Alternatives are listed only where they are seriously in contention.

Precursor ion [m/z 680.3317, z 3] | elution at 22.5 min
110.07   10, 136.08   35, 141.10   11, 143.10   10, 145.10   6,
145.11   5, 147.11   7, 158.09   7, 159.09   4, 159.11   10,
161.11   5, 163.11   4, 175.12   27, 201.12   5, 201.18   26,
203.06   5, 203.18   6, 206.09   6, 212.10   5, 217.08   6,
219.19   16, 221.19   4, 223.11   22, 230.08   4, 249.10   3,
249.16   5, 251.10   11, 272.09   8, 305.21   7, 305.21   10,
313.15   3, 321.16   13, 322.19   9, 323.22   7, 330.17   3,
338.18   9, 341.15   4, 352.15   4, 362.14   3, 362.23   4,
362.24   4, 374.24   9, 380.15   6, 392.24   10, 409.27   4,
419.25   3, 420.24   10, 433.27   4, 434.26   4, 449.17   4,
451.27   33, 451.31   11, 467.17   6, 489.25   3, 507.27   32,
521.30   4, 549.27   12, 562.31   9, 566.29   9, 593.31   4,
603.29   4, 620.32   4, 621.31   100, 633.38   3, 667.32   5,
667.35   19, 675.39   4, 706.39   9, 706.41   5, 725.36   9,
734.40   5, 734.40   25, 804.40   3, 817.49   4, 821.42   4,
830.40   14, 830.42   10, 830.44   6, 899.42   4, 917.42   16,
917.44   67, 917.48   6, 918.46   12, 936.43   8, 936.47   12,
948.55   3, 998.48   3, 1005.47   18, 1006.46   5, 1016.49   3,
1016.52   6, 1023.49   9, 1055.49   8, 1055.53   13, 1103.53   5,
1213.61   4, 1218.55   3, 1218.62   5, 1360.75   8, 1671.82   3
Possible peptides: {"(+304.21)-SDNLSDSVSYTDIYR": "99%"}
Error: -3.2 ppm | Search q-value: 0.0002 | Order taken from the database: none
Assignments: 136.08: imm Y, 158.09: y1-NH3, 175.12: y1, 201.12: internal-LS, 203.06: internal-SD, 217.08: internal-TD, 223.11: internal-SY-CO, 230.08: internal-DN, 251.10: internal-SY, 305.21: cleaved tag, 321.16: y2-NH3, 330.17: internal-TDI, 338.18: y2, 352.15: internal-SYT, 362.14: internal-YTD-H2O, 380.15: internal-YTD, 392.24: b1, 451.27: y3, 467.17: internal-SYTD, 507.27: b2, 549.27: y4-NH3, 566.29: y4, 621.31: b3, 667.35: y5, 734.40: b4, 804.40: b5-NH3, 821.42: b5, 830.40: y6, 899.42: y7-H2O, 917.44: y7, 918.46: b6-H2O, 936.47: b6, 998.48: y8-H2O, 1005.47: b7-H2O, 1006.46: b7-NH3, 1016.49: y8, 1023.49: b7, 1103.53: y9, 1218.55: y10

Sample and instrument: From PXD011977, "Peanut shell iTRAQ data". Material from Arachis hypogaea was analysed. Proteins were digested with trypsin. For these measurements the instrument was TripleTOF 5600.